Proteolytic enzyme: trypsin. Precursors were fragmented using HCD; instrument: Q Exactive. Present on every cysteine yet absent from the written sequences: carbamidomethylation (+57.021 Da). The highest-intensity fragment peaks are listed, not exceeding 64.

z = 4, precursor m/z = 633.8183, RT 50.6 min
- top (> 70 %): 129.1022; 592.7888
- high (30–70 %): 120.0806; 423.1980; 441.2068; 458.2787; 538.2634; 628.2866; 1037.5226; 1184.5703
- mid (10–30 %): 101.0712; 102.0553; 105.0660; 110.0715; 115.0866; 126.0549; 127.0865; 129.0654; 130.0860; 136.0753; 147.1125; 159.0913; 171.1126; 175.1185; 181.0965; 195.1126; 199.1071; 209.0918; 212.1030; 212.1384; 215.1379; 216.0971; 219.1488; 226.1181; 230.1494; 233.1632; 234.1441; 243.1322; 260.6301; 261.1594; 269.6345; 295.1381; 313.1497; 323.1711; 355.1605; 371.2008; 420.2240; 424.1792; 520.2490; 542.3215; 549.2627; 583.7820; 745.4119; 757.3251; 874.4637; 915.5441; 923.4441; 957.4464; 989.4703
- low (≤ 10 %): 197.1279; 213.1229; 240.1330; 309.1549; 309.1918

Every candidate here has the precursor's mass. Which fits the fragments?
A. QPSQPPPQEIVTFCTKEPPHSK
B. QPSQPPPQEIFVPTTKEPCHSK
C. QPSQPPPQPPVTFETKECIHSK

Answer B: QPSQPPPQEIFVPTTKEPCHSK. Match counts for b and y ions: 8 for A, 12 for B and 7 for C.

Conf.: firm, 98%
Fragment assignments:
147.1125 y1
234.1441 y2
371.2008 y3
628.2866 y5
757.3251 y6
1184.5703 y10
592.7888 y10++
226.1181 b2
313.1497 b3
441.2068 b4
538.2634 b5
989.4703 b9
129.1022 y1-H2O
130.0860 y1-NH3
583.7820 y10-H2O++
1037.5226 y18-H2O++
209.0918 b2-NH3
295.1381 b3-H2O
423.1980 b4-H2O
424.1792 b4-NH3
520.2490 b5-H2O
101.0712 a1
171.1126 internal PT-CO
181.0965 internal PT-H2O
195.1126 internal PP
197.1279 internal VP
199.1071 internal PT
212.1384 internal TK-H2O
215.1379 internal EI-CO
216.0971 internal SQ
230.1494 internal TK
233.1632 internal IF-CO
243.1322 internal EI
261.1594 internal IF
323.1711 internal QPP
355.1605 internal PQE
420.2240 internal QPPP
549.2627 internal PPPQE
102.0553 imm(E)
110.0715 imm(H)
120.0806 imm(F)